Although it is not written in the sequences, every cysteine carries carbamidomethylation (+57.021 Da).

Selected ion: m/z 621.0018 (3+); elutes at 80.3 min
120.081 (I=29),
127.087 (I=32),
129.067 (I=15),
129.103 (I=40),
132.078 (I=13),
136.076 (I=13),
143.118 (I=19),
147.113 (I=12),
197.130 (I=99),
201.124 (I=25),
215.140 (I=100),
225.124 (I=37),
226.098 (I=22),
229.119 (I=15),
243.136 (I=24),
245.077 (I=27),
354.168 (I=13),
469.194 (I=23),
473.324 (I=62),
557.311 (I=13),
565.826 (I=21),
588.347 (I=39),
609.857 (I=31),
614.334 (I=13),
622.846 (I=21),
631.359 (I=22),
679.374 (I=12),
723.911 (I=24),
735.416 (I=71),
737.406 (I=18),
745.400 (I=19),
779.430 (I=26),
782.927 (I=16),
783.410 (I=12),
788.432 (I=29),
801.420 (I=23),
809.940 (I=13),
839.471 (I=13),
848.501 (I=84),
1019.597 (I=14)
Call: ELEDLNQK(carb)LFDLRGK
Match confidence: moderate
Other candidates: EIEDLNQK(carb)IFDLRGK (very low)
The I/L forms fit the peaks equally well.
Neutral mass: 1859.984 Da
Matched peaks (best match): [(147.113, "y1"), (473.324, "y4"), (588.347, "y5"), (735.416, "y6"), (848.501, "y7"), (1019.597, "y8"), (631.359, "y10++"), (745.400, "y12++"), (809.940, "y13++"), (243.136, "b2"), (129.103, "y1-H2O"), (565.826, "y9-NH3++"), (622.846, "y10-NH3++"), (679.374, "y11-NH3++"), (801.420, "y13-NH3++"), (225.124, "b2-H2O"), (354.168, "b3-H2O"), (469.194, "b4-H2O"), (215.140, "a2"), (201.124, "DL-CO internal"), (229.119, "DL internal"), (245.077, "ED internal"), (120.081, "immonium F")]

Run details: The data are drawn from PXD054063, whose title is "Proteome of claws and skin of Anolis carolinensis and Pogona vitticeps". The study's record names Anolis carolinensis and Pogona vitticeps. Proteins were subjected to digestion with trypsin. Fragmentation was carried out by HCD, with Orbitrap Exploris 480 as the instrument.